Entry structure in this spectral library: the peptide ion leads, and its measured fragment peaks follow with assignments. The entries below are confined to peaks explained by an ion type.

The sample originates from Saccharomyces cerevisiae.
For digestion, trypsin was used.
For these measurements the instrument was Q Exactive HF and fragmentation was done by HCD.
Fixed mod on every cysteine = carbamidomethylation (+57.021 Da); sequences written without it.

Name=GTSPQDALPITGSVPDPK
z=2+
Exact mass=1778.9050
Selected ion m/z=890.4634
  101.071	9.43 [immonium Q]
  129.102	17.14 [y1-H2O]
  147.113	13.44 [y1]
  183.149	7.73 [int(LP-CO)]
  185.092	6.41 [int(SP)]
  211.144	7.24 [int(LP)]
  226.119	32.84 [int(PQ)]
  226.155	11.86 [y2-H2O]
  228.098	8.14 [b3-H2O]
  244.166	100.00 [y2]
  313.152	6.30 [int(SPQ)]
  341.146	52.54 [int(PQD)]
  412.181	28.00 [int(PQDA)]
  438.237	7.24 [y4-H2O]
  456.246	58.50 [y4]
  525.267	15.95 [int(PQDAL)]
  537.305	17.48 [y5-H2O]
  555.315	18.31 [y5]
  568.233	6.90 [b6-H2O]
  639.270	6.93 [b7-H2O]
  699.374	7.17 [y7]
  752.358	10.14 [b8-H2O]
  800.416	8.59 [y8]
  1010.552	73.93 [y10]
  1123.636	11.80 [y11]
  1309.702	10.88 [y13]
END
Match probability: 99%

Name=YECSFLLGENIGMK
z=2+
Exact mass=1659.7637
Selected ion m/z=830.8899
  120.081	25.93 [immonium F]
  129.102	15.58 [y1-H2O]
  130.087	10.97 [y1-NH3]
  133.043	43.07 [immonium C(cam)]
  136.076	96.92 [immonium Y]
  147.113	23.36 [y1]
  220.075	8.14 [int(CS-CO)]
  248.070	17.72 [int(CS)]
  265.119	68.26 [a2]
  278.154	9.33 [y2]
  290.081	8.47 [int(EC)]
  293.113	59.57 [b2]
  301.114	13.24 [int(GEN)]
  335.175	49.90 [y3]
  348.192	10.99 [int(SFL)]
  377.128	25.73 [int(CSF-H2O)]
  395.138	32.10 [int(CSF)]
  414.198	14.03 [int(LGEN)]
  448.260	23.39 [y4]
  453.144	21.69 [b3]
  508.222	11.35 [int(CSFL)]
  562.303	27.86 [y5]
  691.347	9.90 [y6]
  748.366	100.00 [y7]
  861.450	68.12 [y8]
  974.534	42.87 [y9]
  1121.600	18.74 [y10]
  1208.635	20.58 [y11]
  1368.663	9.06 [y12]
END
Match probability: 99%

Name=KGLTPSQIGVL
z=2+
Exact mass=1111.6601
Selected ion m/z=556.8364
  101.071	20.56 [immonium Q]
  132.102	53.91 [y1]
  231.171	17.96 [y2]
  313.150	18.19 [int(PSQ)]
  347.698	23.06 [b7-H2O(2+)]
  382.246	19.15 [b4-H2O]
  400.256	23.67 [b4]
  712.400	85.40 [b7]
  864.495	16.17 [b9-H2O]
  882.506	100.00 [b9]
  981.573	17.65 [b10]
END
Match probability: 99%